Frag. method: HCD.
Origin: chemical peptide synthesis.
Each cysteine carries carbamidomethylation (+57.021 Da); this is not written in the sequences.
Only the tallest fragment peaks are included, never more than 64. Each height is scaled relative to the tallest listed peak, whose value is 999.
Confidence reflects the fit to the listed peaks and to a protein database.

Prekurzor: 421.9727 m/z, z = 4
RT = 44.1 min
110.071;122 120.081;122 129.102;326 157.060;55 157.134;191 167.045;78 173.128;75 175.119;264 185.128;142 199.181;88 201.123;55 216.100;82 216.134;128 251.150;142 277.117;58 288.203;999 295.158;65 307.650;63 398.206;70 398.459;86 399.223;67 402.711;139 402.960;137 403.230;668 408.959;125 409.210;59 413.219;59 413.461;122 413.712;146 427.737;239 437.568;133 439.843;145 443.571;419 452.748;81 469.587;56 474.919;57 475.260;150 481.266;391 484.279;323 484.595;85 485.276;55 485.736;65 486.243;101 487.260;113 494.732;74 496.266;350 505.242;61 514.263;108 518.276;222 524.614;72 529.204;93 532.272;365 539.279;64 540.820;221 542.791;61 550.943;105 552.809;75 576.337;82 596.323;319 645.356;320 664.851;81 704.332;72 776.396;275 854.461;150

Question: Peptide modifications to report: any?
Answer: No, nothing to report.

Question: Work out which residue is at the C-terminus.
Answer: R, that is, arginine.

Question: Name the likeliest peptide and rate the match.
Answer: NELHSLSKMLEDLR
Certainty: 99%

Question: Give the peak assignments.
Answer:
y1: 175.119
y2: 288.203
y3: 403.230
y4: 532.272
y5: 645.356
y6: 776.396
y7^2+: 452.748
y8^2+: 496.266
y9^2+: 552.809
y10^2+: 596.323
y11^2+: 664.851
y11^3+: 443.571
y12^3+: 481.266
y4-18: 514.263
y8-18^2+: 487.260
a2: 216.100
internal-SL-28: 173.128
internal-SL: 201.123
internal-SK: 216.134
internal-LH: 251.150
H immonium: 110.071

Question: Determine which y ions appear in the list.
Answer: y1, y2, y3, y4, y5, y6, y7, y8, y9, y10, y11 and y12.

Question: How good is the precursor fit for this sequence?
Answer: Expected m/z 421.9726; deviation +0.2 ppm.